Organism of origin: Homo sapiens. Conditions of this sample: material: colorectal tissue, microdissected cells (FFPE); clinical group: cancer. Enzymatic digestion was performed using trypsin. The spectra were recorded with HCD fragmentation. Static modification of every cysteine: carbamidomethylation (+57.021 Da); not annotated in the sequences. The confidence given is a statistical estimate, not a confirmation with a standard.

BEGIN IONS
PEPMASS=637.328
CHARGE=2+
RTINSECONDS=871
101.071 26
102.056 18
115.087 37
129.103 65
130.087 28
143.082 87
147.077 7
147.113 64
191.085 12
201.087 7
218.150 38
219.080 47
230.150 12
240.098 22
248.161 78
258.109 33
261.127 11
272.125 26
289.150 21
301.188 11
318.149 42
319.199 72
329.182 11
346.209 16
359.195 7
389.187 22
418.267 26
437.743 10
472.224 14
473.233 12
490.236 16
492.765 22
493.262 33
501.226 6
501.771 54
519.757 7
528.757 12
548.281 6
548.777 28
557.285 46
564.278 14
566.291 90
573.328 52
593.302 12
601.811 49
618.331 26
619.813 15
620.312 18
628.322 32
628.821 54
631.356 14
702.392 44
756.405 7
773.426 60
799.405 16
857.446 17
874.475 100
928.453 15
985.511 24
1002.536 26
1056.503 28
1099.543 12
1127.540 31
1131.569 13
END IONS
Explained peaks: 147.113 = y1 +K, 218.150 = y2 +A, 346.209 = y3 +Q, 631.356 = y5 +RE, 702.392 = y6 +A, 773.426 = y7 +A, 874.475 = y8 +T, 437.743 = y8(2+), 1002.536 = y9 +Q, 501.771 = y9(2+), 1131.569 = y10 +E, 566.291 = y10(2+), 601.811 = y11(2+) +A, 143.082 = b2 +AA, 272.125 = b3 +E, 501.226 = b5 +QT, 799.405 = b8 +AAR, 928.453 = b9 +E, 1056.503 = b10 +Q, 528.757 = b10(2+), 1127.540 = b11 +A, 564.278 = b11(2+), 129.103 = y1-H2O, 130.087 = y1-NH3, 329.182 = y3-NH3, 756.405 = y7-NH3, 857.446 = y8-NH3, 985.511 = y9-NH3, 492.765 = y9-H2O(2+), 493.262 = y9-NH3(2+), 557.285 = y10-H2O(2+), 593.302 = y11-NH3(2+), 519.757 = b10-H2O(2+), 115.087 = a2, 473.233 = a5, 1099.543 = a11, 628.322 = precursor-H2O(2+), 628.821 = precursor-NH3(2+), 201.087 = int. AE, 240.098 = int. EQ-H2O, 258.109 = int. EQ, 101.071 = imm. Q, 102.056 = imm. E
Possible peptides:
  AAEQTAAREQAK [99%]
Formula: C51H88N18O20
Share of listed intensity explained: 71%